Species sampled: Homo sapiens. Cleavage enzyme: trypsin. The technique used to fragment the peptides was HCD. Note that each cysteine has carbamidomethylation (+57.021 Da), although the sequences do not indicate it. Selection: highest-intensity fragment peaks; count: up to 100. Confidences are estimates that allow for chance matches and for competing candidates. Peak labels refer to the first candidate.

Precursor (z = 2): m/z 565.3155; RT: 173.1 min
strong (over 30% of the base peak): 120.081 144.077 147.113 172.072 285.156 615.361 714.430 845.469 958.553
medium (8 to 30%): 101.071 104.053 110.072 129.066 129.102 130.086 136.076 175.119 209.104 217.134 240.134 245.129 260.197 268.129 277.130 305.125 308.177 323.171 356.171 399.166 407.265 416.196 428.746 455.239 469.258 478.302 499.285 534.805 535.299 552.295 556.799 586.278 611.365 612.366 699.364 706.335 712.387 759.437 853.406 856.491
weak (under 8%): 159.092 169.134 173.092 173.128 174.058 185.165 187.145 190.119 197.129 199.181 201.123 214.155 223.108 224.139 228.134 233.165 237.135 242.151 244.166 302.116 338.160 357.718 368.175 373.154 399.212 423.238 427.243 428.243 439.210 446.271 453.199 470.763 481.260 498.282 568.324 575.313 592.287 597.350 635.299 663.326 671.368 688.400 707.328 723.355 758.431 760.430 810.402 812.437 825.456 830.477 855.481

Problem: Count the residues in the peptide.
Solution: 9 residues.

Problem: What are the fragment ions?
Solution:
147.11 y1
260.20 y2
407.27 y3
478.30 y4
615.36 y5
714.43 y6
357.72 y6++
845.47 y7
423.24 y7++
958.55 y8
172.07 b1
285.16 b2
416.20 b3
723.36 b6
129.10 y1-H2O
130.09 y1-NH3
268.13 b2-NH3
399.17 b3-NH3
635.30 b5-NH3
706.34 b6-NH3
853.41 b7-NH3
144.08 a1
556.80 prec-NH3++
209.10 internal HA
237.14 internal VH
356.17 internal HAF
368.18 internal MVH
439.21 internal MVHA
455.24 internal VHAF
469.26 internal HAFI
481.26 internal LMVH
101.07 Imm-Q
104.05 Imm-M
110.07 Imm-H
120.08 Imm-F

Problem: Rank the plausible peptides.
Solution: {"[Carbamyl]-QLMVHAFIK": "99%"}

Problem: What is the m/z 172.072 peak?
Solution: The signal at m/z 172.072 is annotated b1: the first residue (Q), charge 1+.

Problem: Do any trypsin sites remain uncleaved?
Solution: Zero missed sites.

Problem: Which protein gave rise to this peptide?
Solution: Dual specificity mitogen-activated protein kinase kinase 1 (MAP2K1, Q02750), residues 354 to 362.